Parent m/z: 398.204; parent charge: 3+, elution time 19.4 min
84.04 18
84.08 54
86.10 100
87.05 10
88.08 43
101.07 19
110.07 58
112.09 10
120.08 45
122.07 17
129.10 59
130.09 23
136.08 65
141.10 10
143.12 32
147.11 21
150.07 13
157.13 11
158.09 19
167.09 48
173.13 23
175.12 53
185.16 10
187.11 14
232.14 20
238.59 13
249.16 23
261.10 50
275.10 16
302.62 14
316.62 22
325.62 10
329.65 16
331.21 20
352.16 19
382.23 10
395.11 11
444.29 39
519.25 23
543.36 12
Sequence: (+57.02)-HGC(+57.02)HTVIVGR
Confidence: less likely
Other contenders: H(+57.02)GC(+57.02)HTVIVGR (less likely); HGC(+57.02)H(+57.02)TVIVGR (less likely)
These differ only in where the modification sits.
Ions assigned (best match): imm L/I = 86.10, imm H = 110.07, imm R-NH3 = 112.09, y1-NH3 = 158.09, a1 = 167.09, y1 = 175.12, y2 = 232.14, b4²⁺ = 275.10, b5-H2O²⁺ = 316.62, b5²⁺ = 325.62, y3 = 331.21, y7-H2O²⁺ = 382.23, y4 = 444.29, y5 = 543.36

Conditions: Conditions of this sample: genotype: wild type. Proteolysis was carried out with trypsin. Fragmentation was carried out by HCD.